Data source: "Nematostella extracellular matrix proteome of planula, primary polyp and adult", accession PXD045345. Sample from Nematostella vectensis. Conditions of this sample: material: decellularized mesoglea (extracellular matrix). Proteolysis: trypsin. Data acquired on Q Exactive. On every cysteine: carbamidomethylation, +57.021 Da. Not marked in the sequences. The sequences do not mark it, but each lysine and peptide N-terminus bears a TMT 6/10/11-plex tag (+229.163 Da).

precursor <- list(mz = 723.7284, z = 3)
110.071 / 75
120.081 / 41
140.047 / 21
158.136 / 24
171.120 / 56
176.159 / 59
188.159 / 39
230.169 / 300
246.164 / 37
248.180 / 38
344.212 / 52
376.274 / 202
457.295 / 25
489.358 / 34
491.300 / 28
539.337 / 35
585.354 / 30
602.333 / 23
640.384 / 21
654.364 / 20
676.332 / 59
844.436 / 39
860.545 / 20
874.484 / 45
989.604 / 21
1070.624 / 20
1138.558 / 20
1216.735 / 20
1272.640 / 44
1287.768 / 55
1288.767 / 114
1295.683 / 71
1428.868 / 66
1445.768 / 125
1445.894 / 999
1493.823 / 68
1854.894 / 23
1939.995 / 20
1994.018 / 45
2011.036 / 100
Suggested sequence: TETDFKDSFTYK
Confidence: 0.90
Elemental formula: C91[13C]12H156N17[15N]3O30
Monoisotopic mass: 2168.1610 Da
Precursor error: +1.1 ppm
Bond coverage: 5 of 11
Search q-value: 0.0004
Protein match: Anoctamin (NEMVEDRAFT_v1g30680, A7RKU9)
Protein positions: 476-487
Organism: Nematostella vectensis
Measured neutral mass: 2168.163 Da
Order not shown by the fragments: T1-D4, F5-D7, S8-F9
Annotated peaks: 230.169: cleaved tag | 376.274: y1 | 1295.683: b7 | 1493.823: y8 | 676.332: b4 | 874.484: y5 | 120.081: imm(F) | 539.337: y2 | 640.384: y3